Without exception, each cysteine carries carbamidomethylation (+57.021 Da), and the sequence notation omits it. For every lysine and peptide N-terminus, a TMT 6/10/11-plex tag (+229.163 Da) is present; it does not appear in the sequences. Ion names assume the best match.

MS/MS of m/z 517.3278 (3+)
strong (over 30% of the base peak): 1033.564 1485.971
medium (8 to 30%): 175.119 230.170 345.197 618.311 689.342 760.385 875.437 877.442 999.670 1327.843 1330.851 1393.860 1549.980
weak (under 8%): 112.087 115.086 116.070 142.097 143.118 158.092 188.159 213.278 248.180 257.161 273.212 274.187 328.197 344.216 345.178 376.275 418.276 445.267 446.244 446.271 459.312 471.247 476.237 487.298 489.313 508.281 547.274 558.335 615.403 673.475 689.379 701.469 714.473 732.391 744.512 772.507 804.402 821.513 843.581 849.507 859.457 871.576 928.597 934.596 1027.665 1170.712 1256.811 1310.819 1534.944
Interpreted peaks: tag ion 230.17, b1 344.22, y1 376.28, y2-CH4SO 459.31, y4-CH4SO 615.40, a2 673.48, b2 701.47, y5-CH4SO 714.47, a3 744.51, b3 772.51, a4 843.58, y6 849.51, b4 871.58, b5 928.60, a6 999.67, b6 1027.67
Proposed peptides:
1. NKAVGVM[Oxidation]K, probability 90%
Mods: oxidation on M7; Formula: C60[13C]12H127N14[15N]3O17S; Cleavages seen: 7 of 7; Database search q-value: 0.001; Source protein: Methionine aminopeptidase 1 (METAP1, P53582); Residues: 312-319; Taxon: Homo sapiens; Observed mass: 1548.962 Da; Order not shown by the fragments: none

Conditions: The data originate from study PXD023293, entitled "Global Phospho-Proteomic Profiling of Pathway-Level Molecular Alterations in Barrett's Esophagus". Sample species: Homo sapiens. Recorded for this sample: material: esophageal biopsy; multiplexed: Barrett's esophagus, paired adjacent normal and non-Barrett's control biopsies. The enzyme used for digestion was trypsin. The mass spectrometer used for acquisition was Q Exactive HF-X. Fragment m/z values are singly charged equivalents where a charge could be assigned, and as recorded otherwise.